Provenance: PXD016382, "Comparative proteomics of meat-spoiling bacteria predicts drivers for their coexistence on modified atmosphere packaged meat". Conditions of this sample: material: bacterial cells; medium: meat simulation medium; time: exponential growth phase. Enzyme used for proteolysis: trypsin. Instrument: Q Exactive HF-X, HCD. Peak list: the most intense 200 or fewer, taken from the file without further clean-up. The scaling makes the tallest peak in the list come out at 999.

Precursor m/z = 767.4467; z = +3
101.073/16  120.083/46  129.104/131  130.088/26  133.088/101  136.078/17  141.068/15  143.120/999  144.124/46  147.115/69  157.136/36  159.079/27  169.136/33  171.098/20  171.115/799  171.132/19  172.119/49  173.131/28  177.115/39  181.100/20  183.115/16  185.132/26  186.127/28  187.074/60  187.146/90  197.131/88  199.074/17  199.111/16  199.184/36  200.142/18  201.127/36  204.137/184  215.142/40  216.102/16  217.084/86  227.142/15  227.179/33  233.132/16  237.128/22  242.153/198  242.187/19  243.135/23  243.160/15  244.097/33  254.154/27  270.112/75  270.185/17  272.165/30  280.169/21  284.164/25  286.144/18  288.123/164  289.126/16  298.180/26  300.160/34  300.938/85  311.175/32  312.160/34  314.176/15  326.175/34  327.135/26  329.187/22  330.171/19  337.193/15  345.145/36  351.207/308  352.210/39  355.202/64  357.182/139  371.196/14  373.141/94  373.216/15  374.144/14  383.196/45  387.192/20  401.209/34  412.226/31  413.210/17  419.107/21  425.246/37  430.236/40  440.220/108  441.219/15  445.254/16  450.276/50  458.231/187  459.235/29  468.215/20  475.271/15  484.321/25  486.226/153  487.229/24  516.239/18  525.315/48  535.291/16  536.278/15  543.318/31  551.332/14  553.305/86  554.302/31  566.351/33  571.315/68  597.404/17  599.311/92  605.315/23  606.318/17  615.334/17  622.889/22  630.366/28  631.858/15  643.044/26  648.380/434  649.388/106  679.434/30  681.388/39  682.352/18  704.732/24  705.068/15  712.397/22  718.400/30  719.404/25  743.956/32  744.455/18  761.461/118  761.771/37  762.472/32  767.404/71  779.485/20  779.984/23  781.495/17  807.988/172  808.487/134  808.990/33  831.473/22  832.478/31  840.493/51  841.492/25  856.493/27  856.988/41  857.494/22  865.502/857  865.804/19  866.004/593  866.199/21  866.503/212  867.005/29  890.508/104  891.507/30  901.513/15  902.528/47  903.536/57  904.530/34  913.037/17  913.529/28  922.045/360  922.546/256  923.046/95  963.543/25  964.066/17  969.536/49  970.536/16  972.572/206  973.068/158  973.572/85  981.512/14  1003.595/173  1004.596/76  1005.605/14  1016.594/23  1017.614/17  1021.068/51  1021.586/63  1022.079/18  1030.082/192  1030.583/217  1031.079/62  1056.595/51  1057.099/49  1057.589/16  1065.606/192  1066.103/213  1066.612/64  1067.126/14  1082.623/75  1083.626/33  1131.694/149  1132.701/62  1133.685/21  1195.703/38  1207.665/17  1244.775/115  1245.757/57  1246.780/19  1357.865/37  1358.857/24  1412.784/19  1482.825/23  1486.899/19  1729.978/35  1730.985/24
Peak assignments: 147.115 = y1 | 204.137 = y2 | 351.207 = y3 | 450.276 = y4 | 551.332 = y5 | 648.380 = y6 | 761.461 = y7 | 890.508 = y8 | 1003.595 = y9 | 1131.694 = y10 | 566.351 = y10²⁺ | 1244.775 = y11 | 622.889 = y11²⁺ | 1357.865 = y12 | 679.434 = y12²⁺ | 1486.899 = y13 | 743.956 = y13²⁺ | 807.988 = y15²⁺ | 865.502 = y16²⁺ | 922.045 = y17²⁺ | 972.572 = y18²⁺ | 1030.082 = y19²⁺ | 1065.606 = y20²⁺ | 171.115 = b2 | 242.153 = b3 | 357.182 = b4 | 458.231 = b5 | 571.315 = b6 | 129.104 = y1-H2O | 130.088 = y1-NH3 | 186.127 = y2-H2O | 630.366 = y6-H2O | 856.493 = y16-H2O²⁺ | 856.988 = y16-NH3²⁺ | 913.037 = y17-H2O²⁺ | 913.529 = y17-NH3²⁺ | 1021.068 = y19-H2O²⁺ | 1056.595 = y20-H2O²⁺ | 440.220 = b5-H2O | 553.305 = b6-H2O | 143.120 = a2 | 329.187 = a4 | 430.236 = a5 | 543.318 = a6 | 761.771 = parent-NH3³⁺ | 157.136 = int LA-CO | 159.079 = int AD-CO | 173.131 = int TV-CO | 181.100 = int PT-H2O | 183.115 = int TV-H2O | 185.132 = int LA | 187.074 = int AD | 187.146 = int TI-CO | 197.131 = int TI-H2O | 199.074 = int DT-H2O | 199.111 = int PT | 199.184 = int II-CO | 201.127 = int TV | 215.142 = int TI | 217.084 = int DT | 227.179 = int II | 243.135 = int EI | 244.097 = int N(+0.98)GA | 270.112 = int ADT-H2O | 280.169 = int PTV-H2O | 286.144 = int IN(+0.98)G | 288.123 = int ADT | 298.180 = int PTV | 300.160 = int LAD | 312.160 = int DTI-H2O | 314.176 = int AEI | 330.171 = int DTI | 371.196 = int GAEI | 373.141 = int N(+0.98)GAE | 387.192 = int TIN(+0.98)G | 401.209 = int LADT | 484.321 = int EIIK | 120.083 = Imm-F | 144.124 = a2 isotope | 172.119 = b2 isotope | 289.126 = int ADT isotope | 352.210 = y3 isotope | 374.144 = int N(+0.98)GAE isotope | 441.219 = b5-H2O isotope | 459.235 = b5 isotope | 649.388 = y6 isotope | 744.455 = y13²⁺ isotope | 808.487 = y15²⁺ isotope | 808.990 = y15²⁺ 2nd isotope | 857.494 = y16-NH3²⁺ isotope | 866.004 = y16²⁺ isotope | 866.503 = y16²⁺ 2nd isotope | 867.005 = y16²⁺ 3rd isotope | 891.507 = y8 isotope | 922.546 = y17²⁺ isotope | 923.046 = y17²⁺ 2nd isotope | 973.068 = y18²⁺ isotope | 973.572 = y18²⁺ 2nd isotope | 1004.596 = y9 isotope | 1005.605 = y9 2nd isotope | 1030.583 = y19²⁺ isotope | 1031.079 = y19²⁺ 2nd isotope | 1057.099 = y20-H2O²⁺ isotope | 1066.103 = y20²⁺ isotope | 1066.612 = y20²⁺ 2nd isotope | 1132.701 = y10 isotope | 1358.857 = y12 isotope
Potential peptides:
- GLADTIN(+0.98)GAEIIKLEIPTVFGK | 90%
Mods: deamidation on N7
Formula: C105H174N24O33
Theoretical neutral mass: 2299.2675 Da
Mass error: +22.0 ppm
Explained intensity: 80%
Order not fixed by the main ion series: G1-L2, G8-A9